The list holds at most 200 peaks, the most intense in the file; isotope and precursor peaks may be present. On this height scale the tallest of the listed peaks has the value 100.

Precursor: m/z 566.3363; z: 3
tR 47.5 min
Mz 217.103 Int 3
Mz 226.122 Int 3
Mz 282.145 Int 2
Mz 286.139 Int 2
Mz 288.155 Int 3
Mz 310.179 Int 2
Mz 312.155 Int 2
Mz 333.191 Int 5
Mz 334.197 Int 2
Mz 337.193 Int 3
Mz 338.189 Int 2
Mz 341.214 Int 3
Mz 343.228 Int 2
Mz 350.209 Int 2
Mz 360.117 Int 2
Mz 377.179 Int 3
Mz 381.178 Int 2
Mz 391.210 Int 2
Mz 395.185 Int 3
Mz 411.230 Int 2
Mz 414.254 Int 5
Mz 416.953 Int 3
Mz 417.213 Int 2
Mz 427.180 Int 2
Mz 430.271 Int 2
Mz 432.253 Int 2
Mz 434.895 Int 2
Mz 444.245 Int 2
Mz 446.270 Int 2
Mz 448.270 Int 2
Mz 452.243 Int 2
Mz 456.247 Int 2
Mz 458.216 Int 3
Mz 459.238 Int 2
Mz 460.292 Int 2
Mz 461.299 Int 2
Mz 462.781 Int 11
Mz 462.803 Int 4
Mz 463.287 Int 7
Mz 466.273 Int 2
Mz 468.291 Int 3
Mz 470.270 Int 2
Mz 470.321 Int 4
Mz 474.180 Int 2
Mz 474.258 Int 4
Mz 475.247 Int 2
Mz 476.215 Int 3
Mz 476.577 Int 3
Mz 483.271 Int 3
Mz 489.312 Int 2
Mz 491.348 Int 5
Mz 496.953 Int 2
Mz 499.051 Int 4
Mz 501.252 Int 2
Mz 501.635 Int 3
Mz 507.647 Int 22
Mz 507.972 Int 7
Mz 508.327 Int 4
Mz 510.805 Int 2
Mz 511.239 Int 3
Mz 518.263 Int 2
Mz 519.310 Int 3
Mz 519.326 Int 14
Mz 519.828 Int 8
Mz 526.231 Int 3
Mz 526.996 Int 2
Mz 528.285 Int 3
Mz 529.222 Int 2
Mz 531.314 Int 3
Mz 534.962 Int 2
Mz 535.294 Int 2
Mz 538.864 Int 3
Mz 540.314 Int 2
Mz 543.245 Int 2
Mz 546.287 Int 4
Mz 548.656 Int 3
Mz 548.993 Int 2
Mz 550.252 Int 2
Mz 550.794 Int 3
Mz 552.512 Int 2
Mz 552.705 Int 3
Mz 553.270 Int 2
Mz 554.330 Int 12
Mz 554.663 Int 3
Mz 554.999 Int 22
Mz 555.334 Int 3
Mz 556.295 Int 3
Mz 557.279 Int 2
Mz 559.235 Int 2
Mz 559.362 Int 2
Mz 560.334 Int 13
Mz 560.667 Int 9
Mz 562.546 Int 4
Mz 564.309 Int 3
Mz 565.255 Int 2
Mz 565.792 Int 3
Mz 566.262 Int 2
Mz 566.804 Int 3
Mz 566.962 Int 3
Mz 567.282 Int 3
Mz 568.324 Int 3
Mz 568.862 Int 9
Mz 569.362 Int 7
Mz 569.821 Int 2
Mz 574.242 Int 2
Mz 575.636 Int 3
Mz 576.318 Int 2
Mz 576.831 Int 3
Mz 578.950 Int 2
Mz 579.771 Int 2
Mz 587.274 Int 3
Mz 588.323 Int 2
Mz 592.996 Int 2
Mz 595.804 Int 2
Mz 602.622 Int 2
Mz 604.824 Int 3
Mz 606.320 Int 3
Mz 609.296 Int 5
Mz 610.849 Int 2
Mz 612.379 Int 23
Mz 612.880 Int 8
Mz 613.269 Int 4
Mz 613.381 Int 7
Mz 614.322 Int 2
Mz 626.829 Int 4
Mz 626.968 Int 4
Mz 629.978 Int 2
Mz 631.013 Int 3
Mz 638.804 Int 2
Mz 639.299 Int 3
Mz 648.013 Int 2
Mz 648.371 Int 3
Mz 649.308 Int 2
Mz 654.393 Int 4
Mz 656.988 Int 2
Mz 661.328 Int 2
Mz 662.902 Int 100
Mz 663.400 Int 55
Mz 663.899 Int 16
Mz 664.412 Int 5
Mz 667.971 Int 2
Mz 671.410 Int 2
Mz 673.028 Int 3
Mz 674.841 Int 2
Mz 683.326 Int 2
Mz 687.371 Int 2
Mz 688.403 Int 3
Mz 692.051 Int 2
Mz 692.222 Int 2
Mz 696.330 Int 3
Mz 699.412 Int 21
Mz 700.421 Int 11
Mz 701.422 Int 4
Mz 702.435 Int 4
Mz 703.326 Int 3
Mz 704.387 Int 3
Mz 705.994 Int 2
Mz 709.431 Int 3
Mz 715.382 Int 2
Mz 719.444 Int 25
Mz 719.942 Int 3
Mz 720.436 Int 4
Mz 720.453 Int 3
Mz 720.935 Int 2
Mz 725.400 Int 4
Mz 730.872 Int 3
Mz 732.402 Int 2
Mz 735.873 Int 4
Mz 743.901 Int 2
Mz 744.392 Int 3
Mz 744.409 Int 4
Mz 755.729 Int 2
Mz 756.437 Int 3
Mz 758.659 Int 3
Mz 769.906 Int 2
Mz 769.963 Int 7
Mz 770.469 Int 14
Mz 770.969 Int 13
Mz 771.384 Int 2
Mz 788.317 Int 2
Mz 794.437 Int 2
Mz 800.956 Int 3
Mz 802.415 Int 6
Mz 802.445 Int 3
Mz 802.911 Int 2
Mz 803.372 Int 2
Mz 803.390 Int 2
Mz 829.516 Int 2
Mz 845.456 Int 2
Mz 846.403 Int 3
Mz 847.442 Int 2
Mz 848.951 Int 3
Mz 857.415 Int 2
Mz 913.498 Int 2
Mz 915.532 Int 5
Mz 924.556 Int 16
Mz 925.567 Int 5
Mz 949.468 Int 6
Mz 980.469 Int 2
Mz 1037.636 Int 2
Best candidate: GTTITSVLPKPGLVASR
Confidence: 99%
Theoretical neutral mass: 1695.9883 Da
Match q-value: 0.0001
Taxon: Bos taurus
Observed mass: 1695.987 Da
Peak annotations:
* 333.19 = y3
* 432.25 = y4
* 699.41 = y7
* 350.21 = y7^2
* 414.25 = y8^2
* 924.56 = y9
* 462.78 = y9^2
* 1037.64 = y10
* 519.33 = y10^2
* 568.86 = y11^2
* 612.38 = y12^2
* 662.90 = y13^2
* 719.44 = y14^2
* 769.96 = y15^2
* 474.26 = b5
* 576.83 = b12^2
* 510.81 = y10-NH3^2
* 654.39 = y13-NH3^2
* 456.25 = b5-H2O
* 568.32 = b12-NH3^2
* 709.43 = b15-H2O^2
* 560.33 = prec-H2O^3
* 288.16 = internal TSV
* 341.21 = internal GLVA
* 334.20 = y3 iso1
* 519.83 = y10^2 iso1
* 560.67 = prec-H2O^3 iso1
* 569.36 = y11^2 iso1
* 612.88 = y12^2 iso1
* 613.38 = y12^2 iso2
* 663.40 = y13^2 iso1
* 663.90 = y13^2 iso2
* 700.42 = y7 iso1
* 701.42 = y7 iso2
* 719.94 = y14^2 iso1
* 720.44 = y14^2 iso2
* 720.94 = y14^2 iso3
* 925.57 = y9 iso1

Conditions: The sample was taken from Bos taurus. Sample details: material: feces; setting: rewilded free-ranging herd, forest and coastal foraging; extract: microbial cell protein, in-gel tryptic digest. Digested with trypsin. Acquisition was done on timsTOF Pro.